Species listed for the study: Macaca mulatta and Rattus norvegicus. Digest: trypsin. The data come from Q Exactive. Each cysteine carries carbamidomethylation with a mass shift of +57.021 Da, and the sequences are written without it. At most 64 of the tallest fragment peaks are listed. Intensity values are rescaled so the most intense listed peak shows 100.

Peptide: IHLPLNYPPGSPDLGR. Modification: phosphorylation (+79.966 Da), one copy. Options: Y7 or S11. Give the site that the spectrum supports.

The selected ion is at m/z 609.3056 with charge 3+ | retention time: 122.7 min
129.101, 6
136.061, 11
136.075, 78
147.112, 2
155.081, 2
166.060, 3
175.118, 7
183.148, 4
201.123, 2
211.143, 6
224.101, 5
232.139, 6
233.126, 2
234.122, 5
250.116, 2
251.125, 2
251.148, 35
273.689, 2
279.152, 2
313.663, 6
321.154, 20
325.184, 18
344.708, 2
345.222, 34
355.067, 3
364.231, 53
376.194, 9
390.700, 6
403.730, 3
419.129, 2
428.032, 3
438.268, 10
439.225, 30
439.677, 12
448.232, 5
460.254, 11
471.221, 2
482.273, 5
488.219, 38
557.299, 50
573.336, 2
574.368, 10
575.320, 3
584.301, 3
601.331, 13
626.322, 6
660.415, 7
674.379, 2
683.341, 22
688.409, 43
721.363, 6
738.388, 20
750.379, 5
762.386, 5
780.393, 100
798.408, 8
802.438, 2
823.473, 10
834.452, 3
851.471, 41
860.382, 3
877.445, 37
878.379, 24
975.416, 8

The ions y(9)²⁺ at 488.219, b(7) at 851.471 and y(8) at 878.379 fit S11 and not Y7. With the modification at S11, the peptide reads IHLPLNYPPGS(ph)PDLGR.

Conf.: 99%
Marked peaks: y(1) +R = 175.118 | y(2) +G = 232.139 | y(3) +L = 345.222 | y(4) +D = 460.254 | y(5) +P = 557.299 | y(5)²⁺ = 279.152 | y(8) +PGS(ph) = 878.379 | y(9) +P = 975.416 | y(9)²⁺ = 488.219 | b(2) +IH = 251.148 | b(3) +L = 364.231 | b(5) +PL = 574.368 | b(6) +N = 688.409 | b(6)²⁺ = 344.708 | b(7) +Y = 851.471 | y(6)-H3PO4 = 626.322 | y(6)-H3PO4²⁺ = 313.663 | y(7)-H3PO4 = 683.341 | y(8)-H3PO4 = 780.393 | y(8)-H3PO4²⁺ = 390.700 | y(9)-H3PO4 = 877.445 | y(9)-H3PO4²⁺ = 439.225 | b(7)-NH3 = 834.452 | a(6) = 660.415 | a(7) = 823.473 | internal PG = 155.081 | internal LP-CO = 183.148 | internal LP = 211.143 | internal PLN = 325.184 | internal PPGS(ph) = 419.129 | internal LPLN = 438.268 | immonium Y = 136.075